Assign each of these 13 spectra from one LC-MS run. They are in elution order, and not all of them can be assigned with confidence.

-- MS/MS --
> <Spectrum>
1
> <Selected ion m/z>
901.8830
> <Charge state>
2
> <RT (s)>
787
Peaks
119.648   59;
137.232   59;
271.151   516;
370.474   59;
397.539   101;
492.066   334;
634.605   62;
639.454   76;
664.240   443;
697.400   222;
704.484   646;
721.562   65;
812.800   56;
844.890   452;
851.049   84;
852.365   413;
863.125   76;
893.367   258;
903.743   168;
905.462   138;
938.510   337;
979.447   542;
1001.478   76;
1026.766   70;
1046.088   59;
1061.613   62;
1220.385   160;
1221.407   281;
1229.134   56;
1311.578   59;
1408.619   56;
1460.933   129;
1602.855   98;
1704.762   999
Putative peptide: RNS[+79.9663]S[+79.9663]DSAIDNPKPNK, 30%; or RNSS[+79.9663]DS[+79.9663]AIDNPKPNK, 15%; or RNS[+79.9663]SDS[+79.9663]AIDNPKPNK, 15%
Fragment matches for the leading candidate:
- 271.151: b2
- 697.400: y6
- 893.367: p-NH3^2+
- 1220.385: b10

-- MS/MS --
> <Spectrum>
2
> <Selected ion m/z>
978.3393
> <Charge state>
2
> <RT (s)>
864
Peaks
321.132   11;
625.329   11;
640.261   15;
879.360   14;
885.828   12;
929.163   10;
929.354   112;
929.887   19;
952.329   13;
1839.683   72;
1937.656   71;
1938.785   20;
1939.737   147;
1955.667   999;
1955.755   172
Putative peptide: not identified

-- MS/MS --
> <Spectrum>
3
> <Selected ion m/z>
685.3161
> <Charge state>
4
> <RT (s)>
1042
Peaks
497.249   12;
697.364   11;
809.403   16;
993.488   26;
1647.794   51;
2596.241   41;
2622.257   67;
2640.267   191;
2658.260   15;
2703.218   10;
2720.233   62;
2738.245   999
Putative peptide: ERPVQSLKTS[+79.9663]RDTS[+79.9663]PSSGSAVSSSK, 25%; or ERPVQSLKT[+79.9663]SRDTS[+79.9663]PSSGSAVSSSK, 15%; or ERPVQSLKTSRDT[+79.9663]S[+79.9663]PSSGSAVSSSK, 10%; or ERPVQSLKT[+79.9663]S[+79.9663]RDTSPSSGSAVSSSK, 5%
Fragment matches for the leading candidate:
- 497.249: y11^2+
- 697.364: b6
- 809.403: y9
- 993.488: y11
- 1647.794: b14-H3PO4
- 2738.245: p

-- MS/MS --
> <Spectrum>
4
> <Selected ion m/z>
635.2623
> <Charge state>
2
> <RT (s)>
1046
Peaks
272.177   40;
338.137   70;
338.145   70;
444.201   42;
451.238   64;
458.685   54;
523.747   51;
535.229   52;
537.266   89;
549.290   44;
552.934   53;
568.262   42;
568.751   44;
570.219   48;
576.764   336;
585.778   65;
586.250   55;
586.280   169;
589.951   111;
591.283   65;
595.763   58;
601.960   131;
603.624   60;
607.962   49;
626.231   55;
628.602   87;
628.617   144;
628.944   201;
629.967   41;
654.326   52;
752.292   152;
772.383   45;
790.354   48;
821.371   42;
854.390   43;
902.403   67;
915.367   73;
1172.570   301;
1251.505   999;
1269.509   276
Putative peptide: QPEYS[+79.9663]PESPR, 35%; or QPEYSPES[+79.9663]PR, 25%
Fragment matches for the leading candidate:
- 338.137: b3-NH3
- 568.262: y5-NH3
- 586.280: p-H3PO4^2+
- 654.326: y6-H3PO4
- 752.292: y6
- 915.367: y7
- 1269.509: p

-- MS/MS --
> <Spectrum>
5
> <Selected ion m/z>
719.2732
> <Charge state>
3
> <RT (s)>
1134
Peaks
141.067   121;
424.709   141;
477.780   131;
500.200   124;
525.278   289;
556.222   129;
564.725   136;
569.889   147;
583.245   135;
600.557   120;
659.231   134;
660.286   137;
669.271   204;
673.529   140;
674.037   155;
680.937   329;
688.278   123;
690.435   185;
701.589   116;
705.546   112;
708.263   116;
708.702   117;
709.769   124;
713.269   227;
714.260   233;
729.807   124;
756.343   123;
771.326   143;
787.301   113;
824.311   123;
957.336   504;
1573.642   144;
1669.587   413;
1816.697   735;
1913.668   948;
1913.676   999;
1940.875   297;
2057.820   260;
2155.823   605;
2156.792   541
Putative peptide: ELDQDM[+15.9949]VT[+79.9663]EDEDDPGSHK, 60%
Fragment matches:
- 500.200: y9^2+
- 525.278: y5
- 564.725: y10^2+
- 713.269: p-H2O^3+
- 957.336: y16^2+
- 1913.676: y16

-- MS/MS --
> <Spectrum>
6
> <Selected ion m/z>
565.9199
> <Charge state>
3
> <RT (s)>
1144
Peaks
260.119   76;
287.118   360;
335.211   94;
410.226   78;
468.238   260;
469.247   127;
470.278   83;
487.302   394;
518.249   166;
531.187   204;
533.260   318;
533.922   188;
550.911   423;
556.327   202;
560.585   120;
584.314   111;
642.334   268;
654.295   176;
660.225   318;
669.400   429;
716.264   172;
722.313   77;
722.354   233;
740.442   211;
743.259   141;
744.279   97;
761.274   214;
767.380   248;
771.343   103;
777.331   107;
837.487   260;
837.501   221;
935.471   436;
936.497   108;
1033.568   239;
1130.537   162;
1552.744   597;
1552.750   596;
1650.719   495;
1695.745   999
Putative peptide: T[+79.9663]GYGVEELIS[+79.9663]ALQR, 45%; or TGY[+79.9663]GVEELIS[+79.9663]ALQR, 15%
Fragment matches for the leading candidate:
- 335.211: y6-H3PO4^2+
- 470.278: y4-NH3
- 487.302: y4
- 533.260: p-H3PO4^3+
- 556.327: y5-H3PO4
- 654.295: y5
- 669.400: y6-H3PO4
- 767.380: y6
- 1695.745: p

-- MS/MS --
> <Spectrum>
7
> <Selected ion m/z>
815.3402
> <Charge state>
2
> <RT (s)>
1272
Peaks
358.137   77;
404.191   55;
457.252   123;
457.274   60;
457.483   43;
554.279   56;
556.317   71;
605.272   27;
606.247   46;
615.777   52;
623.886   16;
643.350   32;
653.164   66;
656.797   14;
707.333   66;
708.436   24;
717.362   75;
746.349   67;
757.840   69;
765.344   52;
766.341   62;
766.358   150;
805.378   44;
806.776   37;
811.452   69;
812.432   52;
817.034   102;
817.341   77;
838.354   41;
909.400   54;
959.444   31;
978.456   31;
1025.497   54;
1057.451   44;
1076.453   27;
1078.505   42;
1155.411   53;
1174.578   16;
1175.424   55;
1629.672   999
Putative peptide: NSSS[+79.9663]PVS[+79.9663]PASVPGQR, 55%; or NSS[+79.9663]SPVS[+79.9663]PASVPGQR, 20%; or NS[+79.9663]SSPVS[+79.9663]PASVPGQR, 15%
Fragment matches for the leading candidate:
- 358.137: b4-H3PO4
- 457.252: y4
- 556.317: y5
- 643.350: y6
- 766.341: p-H3PO4^2+
- 811.452: y8
- 978.456: y9
- 1155.411: b11-H2O
- 1174.578: y11
- 1629.672: p

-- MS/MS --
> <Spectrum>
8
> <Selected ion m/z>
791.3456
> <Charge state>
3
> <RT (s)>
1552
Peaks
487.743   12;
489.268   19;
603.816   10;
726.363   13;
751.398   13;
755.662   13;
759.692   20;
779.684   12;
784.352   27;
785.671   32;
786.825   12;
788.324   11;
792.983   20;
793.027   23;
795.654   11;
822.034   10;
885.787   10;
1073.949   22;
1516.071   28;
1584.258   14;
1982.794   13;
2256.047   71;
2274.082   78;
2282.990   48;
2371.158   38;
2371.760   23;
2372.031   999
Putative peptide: unknown

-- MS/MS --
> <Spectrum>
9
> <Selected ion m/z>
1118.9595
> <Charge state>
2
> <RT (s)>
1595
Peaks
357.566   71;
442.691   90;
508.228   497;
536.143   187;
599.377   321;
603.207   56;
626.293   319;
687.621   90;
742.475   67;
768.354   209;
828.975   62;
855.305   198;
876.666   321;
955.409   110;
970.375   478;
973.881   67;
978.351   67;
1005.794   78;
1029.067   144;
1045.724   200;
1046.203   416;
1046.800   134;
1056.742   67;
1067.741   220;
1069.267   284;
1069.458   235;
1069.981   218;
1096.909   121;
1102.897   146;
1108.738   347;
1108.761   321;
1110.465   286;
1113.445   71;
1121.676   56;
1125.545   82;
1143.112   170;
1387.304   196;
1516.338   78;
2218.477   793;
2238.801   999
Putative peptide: no reliable match

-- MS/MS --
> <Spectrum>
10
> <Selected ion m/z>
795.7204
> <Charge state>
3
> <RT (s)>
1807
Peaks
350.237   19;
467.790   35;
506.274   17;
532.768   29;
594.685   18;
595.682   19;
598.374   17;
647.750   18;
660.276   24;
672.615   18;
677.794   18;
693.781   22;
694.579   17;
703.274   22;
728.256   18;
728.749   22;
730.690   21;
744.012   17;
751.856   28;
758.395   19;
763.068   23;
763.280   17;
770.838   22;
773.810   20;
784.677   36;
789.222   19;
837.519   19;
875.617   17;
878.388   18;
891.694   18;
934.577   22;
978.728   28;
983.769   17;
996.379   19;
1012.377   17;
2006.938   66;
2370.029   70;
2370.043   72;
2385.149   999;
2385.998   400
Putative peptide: AAHVPENSDTEQDVLT[+79.9663]VKPVR, 30%; or AAHVPENS[+79.9663]DTEQDVLTVKPVR, 15%; or AAHVPENSDT[+79.9663]EQDVLTVKPVR, 10%
Fragment matches for the leading candidate:
- 763.068: p-H3PO4^3+
- 2006.938: y17
- 2385.149: p

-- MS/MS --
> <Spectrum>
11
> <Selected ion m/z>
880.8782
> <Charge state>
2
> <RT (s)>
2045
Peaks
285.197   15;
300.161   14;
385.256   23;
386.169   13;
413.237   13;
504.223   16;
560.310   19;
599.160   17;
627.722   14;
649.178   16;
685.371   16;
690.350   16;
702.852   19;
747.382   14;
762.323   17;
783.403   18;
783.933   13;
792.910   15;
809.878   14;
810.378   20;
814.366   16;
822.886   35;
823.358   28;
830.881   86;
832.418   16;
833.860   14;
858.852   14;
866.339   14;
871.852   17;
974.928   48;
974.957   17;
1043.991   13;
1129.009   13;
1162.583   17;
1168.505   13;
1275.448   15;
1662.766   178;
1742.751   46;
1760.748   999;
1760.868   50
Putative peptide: DC[+57.0215]RS[+79.9663]PGLLDT[+79.9663]TPIR, 65%; or DC[+57.0215]RS[+79.9663]PGLLDTT[+79.9663]PIR, 25%
Fragment matches for the leading candidate:
- 385.256: y3
- 599.160: b4
- 814.366: y13-H2O^2+
- 823.358: y13^2+
- 1162.583: y10
- 1275.448: b10
- 1760.748: p

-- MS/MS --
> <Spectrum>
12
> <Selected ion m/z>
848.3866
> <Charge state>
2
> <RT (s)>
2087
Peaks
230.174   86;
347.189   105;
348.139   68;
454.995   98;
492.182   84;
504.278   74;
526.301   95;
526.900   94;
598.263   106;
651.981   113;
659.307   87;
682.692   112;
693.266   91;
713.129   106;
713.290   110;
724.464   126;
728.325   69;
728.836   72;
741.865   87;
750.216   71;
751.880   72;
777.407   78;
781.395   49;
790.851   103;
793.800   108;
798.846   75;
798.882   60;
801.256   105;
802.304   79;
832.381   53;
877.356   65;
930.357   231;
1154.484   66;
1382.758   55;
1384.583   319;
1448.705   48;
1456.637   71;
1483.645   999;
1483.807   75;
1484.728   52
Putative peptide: NMT[+79.9663]PYRSPPPYVPP, 45%; or NMTPYRS[+79.9663]PPPYVPP, 40%
Fragment matches for the leading candidate:
- 741.865: b13-H3PO4^2+
- 790.851: b13^2+
- 832.381: b7-H3PO4
- 930.357: b7
- 1384.583: b11
- 1483.645: b12

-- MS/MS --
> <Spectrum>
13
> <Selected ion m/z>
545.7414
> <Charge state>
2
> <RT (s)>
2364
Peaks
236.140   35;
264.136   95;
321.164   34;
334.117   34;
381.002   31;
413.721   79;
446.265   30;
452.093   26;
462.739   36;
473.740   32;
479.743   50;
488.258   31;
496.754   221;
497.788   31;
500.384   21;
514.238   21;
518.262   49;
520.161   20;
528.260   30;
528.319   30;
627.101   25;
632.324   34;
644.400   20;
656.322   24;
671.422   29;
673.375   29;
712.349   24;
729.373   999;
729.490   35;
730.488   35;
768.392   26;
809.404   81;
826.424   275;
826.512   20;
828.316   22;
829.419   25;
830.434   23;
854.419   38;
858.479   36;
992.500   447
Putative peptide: S[+79.9663]PPPFFYR, 90%
Fragment matches:
- 264.136: b3-H3PO4
- 334.117: a3
- 413.721: y6^2+
- 496.754: p-H3PO4^2+
- 632.324: y4
- 712.349: y5-NH3
- 729.373: y5
- 809.404: y6-NH3
- 826.424: y6

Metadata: Origin (species): Homo sapiens. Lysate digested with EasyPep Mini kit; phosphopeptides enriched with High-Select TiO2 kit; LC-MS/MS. Conditions of this sample: strain: HEK293T; material: cell lysate; extract: TiO2 phosphopeptide enrichment; genotype: GFP only (control). enzyme=trypsin.